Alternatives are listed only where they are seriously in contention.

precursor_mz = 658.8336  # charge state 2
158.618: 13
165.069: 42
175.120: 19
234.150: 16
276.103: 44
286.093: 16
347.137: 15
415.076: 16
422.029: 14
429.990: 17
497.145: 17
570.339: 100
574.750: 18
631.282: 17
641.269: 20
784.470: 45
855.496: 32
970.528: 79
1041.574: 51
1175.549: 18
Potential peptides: {"M(+15.99)QADATLPVAQR": "very strong"}
Formula: C54H93N17O19S; Backbone bonds with an ion: 5 of 11; Residues whose order the peaks leave open: M1-Q2, D4-A5, T6-L7, P8-Q11
Identified fragments: {"175.120": "y1", "570.339": "y5", "784.470": "y7", "970.528": "y9", "1041.574": "y10", "276.103": "b2", "347.137": "b3"}

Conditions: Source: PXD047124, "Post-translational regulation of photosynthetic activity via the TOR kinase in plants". Source species: Nicotiana benthamiana. Sample conditions: material: leaf; treatment: biotin labelling; extract: streptavidin enrichment of biotinylated proteins. The peptides result from digestion with trypsin. Note that the data were acquired on Q Exactive with HCD fragmentation.